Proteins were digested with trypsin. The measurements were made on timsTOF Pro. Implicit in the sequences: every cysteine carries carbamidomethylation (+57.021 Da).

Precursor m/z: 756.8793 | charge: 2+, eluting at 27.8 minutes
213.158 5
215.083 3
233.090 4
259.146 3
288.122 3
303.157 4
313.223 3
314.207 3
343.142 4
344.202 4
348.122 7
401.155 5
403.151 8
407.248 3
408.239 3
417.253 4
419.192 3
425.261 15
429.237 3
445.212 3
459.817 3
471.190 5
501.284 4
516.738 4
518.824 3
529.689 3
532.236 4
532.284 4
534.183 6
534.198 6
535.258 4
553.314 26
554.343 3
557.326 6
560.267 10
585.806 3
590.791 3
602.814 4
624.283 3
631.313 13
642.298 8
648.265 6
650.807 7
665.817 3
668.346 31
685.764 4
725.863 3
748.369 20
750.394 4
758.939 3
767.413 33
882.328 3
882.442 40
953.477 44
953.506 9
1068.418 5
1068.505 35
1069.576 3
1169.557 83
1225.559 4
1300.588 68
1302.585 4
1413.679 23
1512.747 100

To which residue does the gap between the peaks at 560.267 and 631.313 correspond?
Gap 71.046: alanine (A), residue mass 71.037.

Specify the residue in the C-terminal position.
R, arginine.

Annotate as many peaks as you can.
| m/z | ion |
|---|---|
| 425.261 | y3+ +HIR |
| 553.314 | y5+ +GA |
| 668.346 | y6+ +D |
| 767.413 | y7+ +V |
| 882.442 | y8+ +D |
| 953.477 | y9+ +A |
| 1068.505 | y10+ +D |
| 1169.557 | y11+ +T |
| 1300.588 | y12+ +M |
| 650.807 | y12++ |
| 1413.679 | y13+ +L |
| 213.158 | b2+ +VL |
| 344.202 | b3+ +M |
| 560.267 | b5+ +TD |
| 631.313 | b6+ +A |
| 1225.559 | b12+ |
| 407.248 | y3-H2O+ |
| 408.239 | y3-NH3+ |
| 750.394 | y7-NH3+ |
| 642.298 | y12-NH3++ |
| 748.369 | prec-NH3++ |
| 1512.747 | prec+ |
| 348.122 | MTD internal |

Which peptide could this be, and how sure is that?
VLMTDADVDGAHIR
ID confidence: very strong, 99%

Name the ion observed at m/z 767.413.
Identity of m/z 767.413: y7+ - the last 7 residues (VDGAHIR), charge 1+.